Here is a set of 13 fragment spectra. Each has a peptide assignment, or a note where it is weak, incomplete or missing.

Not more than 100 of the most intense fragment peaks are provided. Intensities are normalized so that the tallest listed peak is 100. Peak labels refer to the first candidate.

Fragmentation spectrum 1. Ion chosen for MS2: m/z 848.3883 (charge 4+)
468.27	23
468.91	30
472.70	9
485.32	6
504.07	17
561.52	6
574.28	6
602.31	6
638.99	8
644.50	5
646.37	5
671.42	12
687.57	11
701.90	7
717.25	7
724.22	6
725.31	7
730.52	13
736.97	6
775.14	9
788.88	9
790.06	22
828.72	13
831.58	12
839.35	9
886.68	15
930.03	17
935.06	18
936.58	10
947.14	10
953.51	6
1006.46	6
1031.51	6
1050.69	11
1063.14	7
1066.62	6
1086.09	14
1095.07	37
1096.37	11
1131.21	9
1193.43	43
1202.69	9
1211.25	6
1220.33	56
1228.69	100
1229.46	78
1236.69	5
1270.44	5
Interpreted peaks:
y6: 574.28
y7: 671.42
y9^2: 468.27
y10: 1006.46
y10^2: 504.07
y12: 1202.69
y24^2: 1131.21
y30^3: 936.58
b25^2: 1095.07
b27^2: 1193.43
b28^2: 1228.69
b25-H2O^2: 1086.09
a12: 1031.51
Plausible peptides:
* APGASAEHGPSPAANNISGSGAGTEPVAPS(+79.97)PTGPSGR (tentative)

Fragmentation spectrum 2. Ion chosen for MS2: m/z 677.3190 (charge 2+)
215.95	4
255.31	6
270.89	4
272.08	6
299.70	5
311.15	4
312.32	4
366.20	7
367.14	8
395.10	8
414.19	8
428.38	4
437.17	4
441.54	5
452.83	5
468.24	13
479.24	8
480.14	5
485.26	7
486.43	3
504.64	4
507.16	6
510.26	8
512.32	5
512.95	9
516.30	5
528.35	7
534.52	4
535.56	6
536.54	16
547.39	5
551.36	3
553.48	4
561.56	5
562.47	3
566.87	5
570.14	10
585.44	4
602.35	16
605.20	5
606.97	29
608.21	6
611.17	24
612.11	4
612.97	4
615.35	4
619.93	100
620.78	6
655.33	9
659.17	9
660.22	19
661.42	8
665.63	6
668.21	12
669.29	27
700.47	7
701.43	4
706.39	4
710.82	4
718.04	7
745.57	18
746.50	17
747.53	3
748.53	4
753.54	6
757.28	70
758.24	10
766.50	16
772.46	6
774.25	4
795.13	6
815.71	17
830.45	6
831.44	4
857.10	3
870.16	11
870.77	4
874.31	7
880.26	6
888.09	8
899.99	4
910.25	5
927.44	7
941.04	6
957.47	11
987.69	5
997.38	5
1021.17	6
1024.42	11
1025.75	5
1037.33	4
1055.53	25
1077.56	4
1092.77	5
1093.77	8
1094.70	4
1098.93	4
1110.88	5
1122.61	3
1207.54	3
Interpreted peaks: -
Plausible peptides: unidentified

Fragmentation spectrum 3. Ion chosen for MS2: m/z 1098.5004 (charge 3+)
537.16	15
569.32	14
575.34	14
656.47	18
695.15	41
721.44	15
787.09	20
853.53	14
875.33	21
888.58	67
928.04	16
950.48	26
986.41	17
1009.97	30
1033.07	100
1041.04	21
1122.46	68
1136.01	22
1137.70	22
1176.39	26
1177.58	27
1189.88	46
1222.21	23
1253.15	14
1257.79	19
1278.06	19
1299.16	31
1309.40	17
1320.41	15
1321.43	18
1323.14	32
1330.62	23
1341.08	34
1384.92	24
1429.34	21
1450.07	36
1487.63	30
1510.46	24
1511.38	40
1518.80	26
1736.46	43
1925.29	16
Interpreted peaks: -
Plausible peptides: no reliable match

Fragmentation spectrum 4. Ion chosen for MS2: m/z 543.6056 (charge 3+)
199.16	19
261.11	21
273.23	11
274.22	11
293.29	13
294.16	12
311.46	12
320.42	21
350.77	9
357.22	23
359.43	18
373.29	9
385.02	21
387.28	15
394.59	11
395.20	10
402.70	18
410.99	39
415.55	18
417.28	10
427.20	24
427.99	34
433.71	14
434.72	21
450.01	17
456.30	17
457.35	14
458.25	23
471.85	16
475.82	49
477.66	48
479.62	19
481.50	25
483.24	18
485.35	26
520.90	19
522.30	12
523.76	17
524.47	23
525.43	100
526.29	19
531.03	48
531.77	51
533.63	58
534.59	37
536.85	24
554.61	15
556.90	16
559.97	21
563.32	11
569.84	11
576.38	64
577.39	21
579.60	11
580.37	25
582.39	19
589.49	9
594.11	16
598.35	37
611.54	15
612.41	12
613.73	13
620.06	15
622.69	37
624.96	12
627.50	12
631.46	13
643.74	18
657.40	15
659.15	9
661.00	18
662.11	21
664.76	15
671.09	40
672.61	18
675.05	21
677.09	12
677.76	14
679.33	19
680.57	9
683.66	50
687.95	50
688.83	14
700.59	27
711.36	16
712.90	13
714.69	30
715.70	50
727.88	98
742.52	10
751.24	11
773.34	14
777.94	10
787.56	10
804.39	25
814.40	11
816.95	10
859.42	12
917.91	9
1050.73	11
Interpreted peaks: -
Plausible peptides: no peptide assigned

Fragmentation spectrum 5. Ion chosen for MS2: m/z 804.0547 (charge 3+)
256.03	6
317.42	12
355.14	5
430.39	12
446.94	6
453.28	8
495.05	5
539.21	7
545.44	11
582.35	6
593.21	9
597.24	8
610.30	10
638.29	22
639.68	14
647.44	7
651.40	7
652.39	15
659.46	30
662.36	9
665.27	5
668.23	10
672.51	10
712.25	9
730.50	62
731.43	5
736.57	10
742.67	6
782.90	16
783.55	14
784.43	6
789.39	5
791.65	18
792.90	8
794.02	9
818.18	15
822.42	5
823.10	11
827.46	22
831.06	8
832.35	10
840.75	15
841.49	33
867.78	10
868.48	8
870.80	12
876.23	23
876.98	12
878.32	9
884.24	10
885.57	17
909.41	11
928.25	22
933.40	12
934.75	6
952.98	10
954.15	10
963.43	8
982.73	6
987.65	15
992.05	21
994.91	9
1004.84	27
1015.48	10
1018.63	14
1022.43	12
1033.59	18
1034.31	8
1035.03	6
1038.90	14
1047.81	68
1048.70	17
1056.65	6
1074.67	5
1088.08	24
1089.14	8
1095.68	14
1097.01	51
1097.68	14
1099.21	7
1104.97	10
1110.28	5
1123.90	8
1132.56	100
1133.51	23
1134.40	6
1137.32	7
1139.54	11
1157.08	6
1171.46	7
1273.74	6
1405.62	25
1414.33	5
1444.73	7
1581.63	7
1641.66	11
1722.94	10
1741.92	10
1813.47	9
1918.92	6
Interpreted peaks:
y3: 317.42
y4: 430.39
y5: 545.44
y6: 659.46
y7: 730.50
y9: 987.65
y10: 1074.67
y15^2: 831.06
b8: 878.32
b17^2: 933.40
b19^2: 1047.81
b20^2: 1097.01
b21^2: 1132.56
y8-H2O: 783.55
y12-NH3: 1273.74
b4-H2O: 355.14
b6-H3PO4: 539.21
b7-H3PO4: 652.39
b9-H3PO4: 909.41
b13-H2O: 1405.62
b16-H3PO4^2: 827.46
b20-H2O^2: 1088.08
y7 M+1: 731.43
Plausible peptides:
* VTTAPS(+79.97)LQELSESWAANDLVAK (doubtful)
* VT(+79.97)TAPSLQELSESWAANDLVAK (doubtful)
* VTTAPSLQELS(+79.97)ESWAANDLVAK (doubtful)
* VTT(+79.97)APSLQELSESWAANDLVAK (doubtful)
Positional isomers that this scan does not fully resolve.

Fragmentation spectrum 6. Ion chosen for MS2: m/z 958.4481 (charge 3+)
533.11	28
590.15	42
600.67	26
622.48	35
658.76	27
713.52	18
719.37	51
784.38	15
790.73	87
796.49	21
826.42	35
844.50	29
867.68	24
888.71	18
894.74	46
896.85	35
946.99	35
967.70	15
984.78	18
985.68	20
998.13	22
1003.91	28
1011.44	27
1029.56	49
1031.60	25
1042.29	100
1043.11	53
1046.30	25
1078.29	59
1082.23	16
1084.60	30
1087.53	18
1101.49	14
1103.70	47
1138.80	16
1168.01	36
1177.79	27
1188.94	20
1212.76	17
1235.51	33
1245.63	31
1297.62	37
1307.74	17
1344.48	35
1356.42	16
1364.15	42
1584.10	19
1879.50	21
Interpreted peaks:
y5: 533.11
y6: 590.15
y7: 719.37
y11: 1087.53
b7: 784.38
b10: 1029.56
b20^2: 1042.29
b21^2: 1078.29
b24^2: 1235.51
b27^2: 1364.15
b10-H2O: 1011.44
b13-H3PO4: 1212.76
b19-H2O^2: 998.13
b26-H2O^2: 1297.62
b9-H3PO4 or y9-NH3: 844.50
Plausible peptides:
* TSLTS(+79.97)VDSASPSPAYELLLAAEGEAADK (doubtful)
* TS(+79.97)LTSVDSASPSPAYELLLAAEGEAADK (doubtful)
* T(+79.97)SLTSVDSASPSPAYELLLAAEGEAADK (doubtful)
* TSLT(+79.97)SVDSASPSPAYELLLAAEGEAADK (doubtful)
Positional isomers that this scan does not fully resolve.

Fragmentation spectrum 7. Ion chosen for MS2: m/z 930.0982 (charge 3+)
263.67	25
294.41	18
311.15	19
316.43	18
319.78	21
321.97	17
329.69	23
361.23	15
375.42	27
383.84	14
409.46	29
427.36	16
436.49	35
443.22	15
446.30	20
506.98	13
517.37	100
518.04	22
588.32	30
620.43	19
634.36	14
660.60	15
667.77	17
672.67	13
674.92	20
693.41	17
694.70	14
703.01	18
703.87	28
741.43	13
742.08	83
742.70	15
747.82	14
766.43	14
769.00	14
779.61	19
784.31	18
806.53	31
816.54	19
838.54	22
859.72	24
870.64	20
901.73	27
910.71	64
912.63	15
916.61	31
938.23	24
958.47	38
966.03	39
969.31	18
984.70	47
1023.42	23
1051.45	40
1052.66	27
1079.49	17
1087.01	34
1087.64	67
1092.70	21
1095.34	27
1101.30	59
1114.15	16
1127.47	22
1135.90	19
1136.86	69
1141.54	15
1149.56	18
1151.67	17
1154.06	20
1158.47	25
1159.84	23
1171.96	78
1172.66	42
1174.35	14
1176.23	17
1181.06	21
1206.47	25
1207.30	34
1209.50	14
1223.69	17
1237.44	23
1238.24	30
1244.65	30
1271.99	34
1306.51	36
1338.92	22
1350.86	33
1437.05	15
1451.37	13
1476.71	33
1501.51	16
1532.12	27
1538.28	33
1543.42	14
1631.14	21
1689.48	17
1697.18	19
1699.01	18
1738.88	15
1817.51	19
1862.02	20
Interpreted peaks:
y3: 375.42
y4: 446.30
y5: 517.37
y6: 588.32
y8: 816.54
y10: 958.47
y15^2: 693.41
y16^2: 742.08
y17^2: 806.53
y18^2: 870.64
b12: 1306.51
b15^2: 766.43
b21^2: 1051.45
b22^2: 1101.30
b23^2: 1136.86
b24^2: 1171.96
b25^2: 1207.30
b26^2: 1271.99
y12-NH3: 1141.54
b11-H3PO4: 1079.49
b20-H3PO4^2: 938.23
b23-H3PO4^2: 1087.64
b23-H2O^2: 1127.47
y12 or b25-H3PO4^2: 1158.47
Plausible peptides:
* S(+79.97)LTTSGS(+79.97)AALQEPGAVLSAAEVAAAEAR (doubtful)
* S(+79.97)LTTS(+79.97)GSAALQEPGAVLSAAEVAAAEAR (doubtful)
* SLTTS(+79.97)GS(+79.97)AALQEPGAVLSAAEVAAAEAR (doubtful)
* S(+79.97)LTT(+79.97)SGSAALQEPGAVLSAAEVAAAEAR (doubtful)
Positional isomers that this scan does not fully resolve.

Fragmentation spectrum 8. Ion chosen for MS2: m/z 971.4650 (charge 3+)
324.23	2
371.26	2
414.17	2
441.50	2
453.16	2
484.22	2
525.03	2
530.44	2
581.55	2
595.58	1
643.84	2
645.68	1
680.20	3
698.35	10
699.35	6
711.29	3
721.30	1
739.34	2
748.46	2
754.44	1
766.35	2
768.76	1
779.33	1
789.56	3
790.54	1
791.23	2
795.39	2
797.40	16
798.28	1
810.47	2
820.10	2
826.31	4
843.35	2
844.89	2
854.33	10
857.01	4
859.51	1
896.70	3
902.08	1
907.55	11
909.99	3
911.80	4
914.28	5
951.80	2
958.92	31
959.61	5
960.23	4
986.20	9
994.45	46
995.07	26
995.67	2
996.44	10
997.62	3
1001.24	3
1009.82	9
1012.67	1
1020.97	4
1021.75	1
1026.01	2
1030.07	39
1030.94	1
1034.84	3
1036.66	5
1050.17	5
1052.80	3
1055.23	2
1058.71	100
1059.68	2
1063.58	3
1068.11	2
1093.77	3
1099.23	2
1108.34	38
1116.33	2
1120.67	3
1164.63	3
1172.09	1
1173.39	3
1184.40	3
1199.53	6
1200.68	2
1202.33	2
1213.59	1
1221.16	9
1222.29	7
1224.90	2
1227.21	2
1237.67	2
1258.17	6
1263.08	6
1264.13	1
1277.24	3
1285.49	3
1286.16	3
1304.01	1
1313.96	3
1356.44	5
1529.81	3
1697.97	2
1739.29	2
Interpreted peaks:
y19^2: 958.92
y20^2: 994.45
y21^2: 1030.07
y22^2: 1058.71
y23^2: 1108.34
y27^2: 1313.96
b7: 698.35
b8: 797.40
b9: 854.33
b11: 996.44
y19-H3PO4^2: 909.99
y20-NH3^2: 986.20
y21-H2O^2: 1020.97
y22-H3PO4^2: 1009.82
b10-H2O: 907.55
b7 M+1: 699.35
b8 M+1: 798.28
b11 M+1: 997.62
Plausible peptides:
* AVDLADLVGAAPAELTAASSKLS(+79.97)AGS(+79.97)GPGR (doubtful)
* AVDLADLVGAAPAELTAAS(+79.97)SKLS(+79.97)AGSGPGR (doubtful)
* AVDLADLVGAAPAELTAASS(+79.97)KLS(+79.97)AGSGPGR (doubtful)
* AVDLADLVGAAPAELTAAS(+79.97)S(+79.97)KLSAGSGPGR (doubtful)
Positional isomers that this scan does not fully resolve.

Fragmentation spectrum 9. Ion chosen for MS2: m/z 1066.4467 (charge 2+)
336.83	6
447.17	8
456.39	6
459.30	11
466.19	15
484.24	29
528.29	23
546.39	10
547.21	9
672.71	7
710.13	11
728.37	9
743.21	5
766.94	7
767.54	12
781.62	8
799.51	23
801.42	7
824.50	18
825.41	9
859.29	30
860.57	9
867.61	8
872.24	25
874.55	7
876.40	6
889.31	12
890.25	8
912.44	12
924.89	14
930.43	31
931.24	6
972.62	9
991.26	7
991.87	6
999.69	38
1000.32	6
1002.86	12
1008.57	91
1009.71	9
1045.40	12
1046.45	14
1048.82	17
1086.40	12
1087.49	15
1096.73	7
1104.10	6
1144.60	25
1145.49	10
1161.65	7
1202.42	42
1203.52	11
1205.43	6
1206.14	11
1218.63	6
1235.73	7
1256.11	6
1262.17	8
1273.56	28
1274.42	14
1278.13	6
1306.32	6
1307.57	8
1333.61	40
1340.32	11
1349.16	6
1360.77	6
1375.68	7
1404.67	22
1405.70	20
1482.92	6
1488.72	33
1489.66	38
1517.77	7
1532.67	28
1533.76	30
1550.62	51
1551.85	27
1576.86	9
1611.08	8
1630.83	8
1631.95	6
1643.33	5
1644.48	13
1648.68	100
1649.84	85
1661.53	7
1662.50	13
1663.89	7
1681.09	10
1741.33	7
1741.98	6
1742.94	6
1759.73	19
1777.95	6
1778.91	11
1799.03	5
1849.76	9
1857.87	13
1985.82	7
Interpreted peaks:
y8: 859.29
y10: 1087.49
y11: 1202.42
y12: 1333.61
y13: 1404.67
y15: 1648.68
y16^2: 889.31
y17^2: 924.89
b5: 484.24
b7: 728.37
b8: 799.51
b9: 930.43
b10: 1045.40
b11: 1144.60
b12: 1273.56
b13: 1360.77
b14: 1488.72
b17: 1857.87
b19: 1985.82
y5-H2O: 459.30
y6-H3PO4: 546.39
y12-H3PO4: 1235.73
y14-H2O^2: 767.54
y15-H3PO4: 1550.62
y18-H3PO4: 1849.76
b5-H2O: 466.19
b8-H2O: 781.62
b9-H2O: 912.44
a5: 456.39
b17-H3PO4 or y16-H2O: 1759.73
b9 M+1: 931.24
b11 M+1: 1145.49
y11 M+1: 1203.52
b12 M+1: 1274.42
y13 M+1: 1405.70
b14 M+1: 1489.66
y15 M+1: 1649.84
Plausible peptides:
* SPVAEPFAMDVESQS(+79.97)SDGAK (tentative)
* SPVAEPFAMDVESQSS(+79.97)DGAK (tentative)
* SPVAEPFAMDVES(+79.97)QSSDGAK (doubtful)
Positional isomers that this scan does not fully resolve.

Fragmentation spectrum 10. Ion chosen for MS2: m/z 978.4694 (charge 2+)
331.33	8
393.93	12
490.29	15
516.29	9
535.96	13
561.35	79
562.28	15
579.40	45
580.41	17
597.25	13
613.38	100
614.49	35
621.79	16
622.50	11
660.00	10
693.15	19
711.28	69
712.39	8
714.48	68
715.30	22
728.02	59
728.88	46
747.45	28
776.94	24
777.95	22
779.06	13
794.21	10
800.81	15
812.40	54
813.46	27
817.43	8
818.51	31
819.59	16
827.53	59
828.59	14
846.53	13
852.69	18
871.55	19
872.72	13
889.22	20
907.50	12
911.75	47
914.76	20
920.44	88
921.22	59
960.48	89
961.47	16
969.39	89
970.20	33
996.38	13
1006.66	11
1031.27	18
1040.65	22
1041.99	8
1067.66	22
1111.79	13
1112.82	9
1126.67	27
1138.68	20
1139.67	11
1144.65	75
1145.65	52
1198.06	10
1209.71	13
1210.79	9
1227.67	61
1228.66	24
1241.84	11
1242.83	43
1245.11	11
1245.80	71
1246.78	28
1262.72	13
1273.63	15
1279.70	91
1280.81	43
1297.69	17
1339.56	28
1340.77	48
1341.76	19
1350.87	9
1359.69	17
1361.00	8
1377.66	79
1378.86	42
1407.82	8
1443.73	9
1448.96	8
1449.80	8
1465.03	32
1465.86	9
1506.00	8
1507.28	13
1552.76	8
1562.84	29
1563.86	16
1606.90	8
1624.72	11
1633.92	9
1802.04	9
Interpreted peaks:
y7: 711.28
y8: 812.40
y10: 996.38
y11: 1067.66
y12: 1138.68
y13: 1209.71
y15: 1377.66
y16: 1448.96
y17: 1506.00
y18: 1562.84
y19: 1633.92
y19^2: 817.43
y21: 1802.04
b8: 579.40
b10: 747.45
b11: 818.51
b13: 960.48
b15: 1144.65
b16: 1245.80
b18: 1443.73
y6-H3PO4: 516.29
y6-NH3: 597.25
y7-H3PO4: 613.38
y8-H3PO4: 714.48
y9-H3PO4: 827.53
y9-H2O: 907.50
y12-H3PO4: 1040.65
y13-H3PO4: 1111.79
y14-H2O: 1262.72
y15-H3PO4: 1279.70
y15-H2O: 1359.69
y16-H3PO4: 1350.87
y17-H3PO4: 1407.82
y20-H3PO4: 1606.90
b7-H2O: 490.29
b8-H2O: 561.35
b12-H2O: 871.55
b15-H2O: 1126.67
b16-H2O: 1227.67
precursor-H2O^2: 969.39
b8-H2O M+1: 562.28
b8 M+1: 580.41
y7-H3PO4 M+1: 614.49
y7 M+1: 712.39
y8-H3PO4 M+1: 715.30
y8 M+1: 813.46
b11 M+1: 819.59
y9-H3PO4 M+1: 828.59
b12-H2O M+1: 872.72
b13 M+1: 961.47
y13-H3PO4 M+1: 1112.82
y12 M+1: 1139.67
b15 M+1: 1145.65
y13 M+1: 1210.79
b16-H2O M+1: 1228.66
b16 M+1: 1246.78
y15 M+1: 1378.86
y16 M+1: 1449.80
y18 M+1: 1563.86
Plausible peptides:
* GPPAAGGAPAAAAALTPTGS(+79.97)GGR (leaning)
* GPPAAGGAPAAAAALTPT(+79.97)GSGGR (doubtful)
Positional isomers that this scan does not fully resolve.

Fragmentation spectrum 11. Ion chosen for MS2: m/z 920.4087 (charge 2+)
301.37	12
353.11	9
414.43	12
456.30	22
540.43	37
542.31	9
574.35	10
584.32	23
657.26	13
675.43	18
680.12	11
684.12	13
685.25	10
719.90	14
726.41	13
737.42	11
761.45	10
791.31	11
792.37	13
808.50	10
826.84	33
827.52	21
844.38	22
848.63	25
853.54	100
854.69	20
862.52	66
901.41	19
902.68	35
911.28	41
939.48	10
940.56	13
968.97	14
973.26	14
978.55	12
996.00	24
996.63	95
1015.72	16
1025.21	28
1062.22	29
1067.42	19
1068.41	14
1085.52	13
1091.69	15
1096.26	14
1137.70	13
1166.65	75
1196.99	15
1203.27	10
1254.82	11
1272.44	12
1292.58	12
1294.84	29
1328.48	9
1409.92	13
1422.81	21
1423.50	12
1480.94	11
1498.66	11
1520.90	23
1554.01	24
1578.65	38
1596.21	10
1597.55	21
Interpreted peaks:
y4: 414.43
y9: 939.48
y10: 996.63
y12: 1166.65
y14: 1294.84
y15: 1409.92
y17: 1554.01
b10: 844.38
b11: 901.41
b13: 1085.52
y7-H2O: 737.42
y10-H2O: 978.55
y11-H2O: 1091.69
b10-NH3: 827.52
b13-H2O: 1067.42
b18-H3PO4: 1498.66
b18-H2O: 1578.65
b8-NH3 or y7-H3PO4: 657.26
precursor-H2O^2: 911.28
b13-H2O M+1: 1068.41
Plausible peptides:
* ASQSGDGAGLGPSSS(+79.97)SGLPK (doubtful)
* ASQSGDGAGLGPSS(+79.97)SSGLPK (doubtful)
* ASQSGDGAGLGPSSSS(+79.97)GLPK (doubtful)
* ASQSGDGAGLGPS(+79.97)SSSGLPK (doubtful)
Positional isomers that this scan does not fully resolve.

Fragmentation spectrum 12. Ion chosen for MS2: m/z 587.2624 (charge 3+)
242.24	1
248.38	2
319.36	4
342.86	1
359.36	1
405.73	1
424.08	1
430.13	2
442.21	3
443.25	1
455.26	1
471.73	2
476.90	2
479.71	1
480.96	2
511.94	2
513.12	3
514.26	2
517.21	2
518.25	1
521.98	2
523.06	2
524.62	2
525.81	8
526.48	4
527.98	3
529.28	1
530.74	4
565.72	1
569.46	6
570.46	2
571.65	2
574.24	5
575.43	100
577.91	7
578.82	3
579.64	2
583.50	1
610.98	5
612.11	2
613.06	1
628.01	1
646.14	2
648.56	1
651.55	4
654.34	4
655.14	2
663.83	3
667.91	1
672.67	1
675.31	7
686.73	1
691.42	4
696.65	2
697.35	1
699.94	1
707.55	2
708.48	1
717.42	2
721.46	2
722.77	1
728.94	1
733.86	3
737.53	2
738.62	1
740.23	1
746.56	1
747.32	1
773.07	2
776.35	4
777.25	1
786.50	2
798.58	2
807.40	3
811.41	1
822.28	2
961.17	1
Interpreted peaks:
y7: 675.31
y8: 776.35
y12^2: 575.43
b17^2: 807.40
b5-H3PO4: 442.21
b6-H3PO4: 513.12
y8 M+1: 777.25
Plausible peptides:
* STAS(+79.97)IAGNDSTGDLAATK (tentative)
* S(+79.97)TASIAGNDSTGDLAATK (doubtful)
* ST(+79.97)ASIAGNDSTGDLAATK (doubtful)
Positional isomers that this scan does not fully resolve.

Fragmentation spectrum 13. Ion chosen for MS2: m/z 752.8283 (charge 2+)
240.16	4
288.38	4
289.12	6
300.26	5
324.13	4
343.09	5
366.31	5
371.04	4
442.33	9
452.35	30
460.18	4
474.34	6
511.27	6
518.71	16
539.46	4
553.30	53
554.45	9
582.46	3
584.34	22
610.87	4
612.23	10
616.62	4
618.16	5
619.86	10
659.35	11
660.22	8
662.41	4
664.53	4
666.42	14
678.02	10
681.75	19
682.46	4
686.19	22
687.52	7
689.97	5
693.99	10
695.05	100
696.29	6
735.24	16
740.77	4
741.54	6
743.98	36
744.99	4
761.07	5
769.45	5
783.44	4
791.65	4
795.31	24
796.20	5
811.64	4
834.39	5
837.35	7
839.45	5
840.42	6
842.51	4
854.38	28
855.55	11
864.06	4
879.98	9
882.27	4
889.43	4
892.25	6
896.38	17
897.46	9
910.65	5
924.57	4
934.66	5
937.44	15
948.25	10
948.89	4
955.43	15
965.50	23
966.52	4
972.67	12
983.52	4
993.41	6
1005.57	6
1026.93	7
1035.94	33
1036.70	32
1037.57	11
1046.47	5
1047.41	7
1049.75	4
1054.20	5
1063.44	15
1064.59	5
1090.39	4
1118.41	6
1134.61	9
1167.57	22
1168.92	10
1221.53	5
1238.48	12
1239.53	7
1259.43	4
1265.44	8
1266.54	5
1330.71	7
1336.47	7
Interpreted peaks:
y2: 289.12
y3: 452.35
y4: 553.30
y5: 666.42
y6: 795.31
y7: 896.38
y8: 1063.44
y9: 1134.61
y10: 1265.44
y11: 1336.47
b3: 240.16
b4: 371.04
b5: 442.33
b8: 839.45
b12: 1330.71
y8-H3PO4: 965.50
y8-NH3: 1046.47
y10-H3PO4: 1167.57
y10-H3PO4^2: 584.34
y11-H3PO4: 1238.48
y11-H3PO4^2: 619.86
b6-H3PO4: 511.27
b7-H3PO4: 612.23
b9-H3PO4: 854.38
b10-H3PO4: 955.43
b11-H3PO4: 1118.41
a4: 343.09
precursor-H2O^2: 743.98
y4 M+1: 554.45
y6 M+1: 796.20
b9-H3PO4 M+1: 855.55
y7 M+1: 897.46
y8-H3PO4 M+1: 966.52
y8 M+1: 1064.59
y11-H3PO4 M+1: 1239.53
y10 M+1: 1266.54
Plausible peptides:
* APAMAS(+79.97)TELTYNR (confident)
Elemental formula: C60H98N17O24PS | Calculated monoisotopic mass: 1503.6429 Da | Mass error: -0.6 ppm | Order not fixed by the main ion series: A1-P2

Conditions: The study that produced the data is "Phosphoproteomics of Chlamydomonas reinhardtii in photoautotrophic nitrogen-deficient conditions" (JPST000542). The study asks which phosphorylation events depend on the kinase TAR1 in Chlamydomonas reinhardtii under photoautotrophic nitrogen-deficient conditions with air containing 5% CO2. Wild type, the tar1-1 mutant and a third line (C1, probably a complemented line) were sampled at 0, 0.5 and 6 h, with four replicates each, for phosphoproteomics. enzyme=trypsin. MS/MS acquired on LTQ Orbitrap. Fragments were measured at unit resolution, so match them within 0.5 m/z.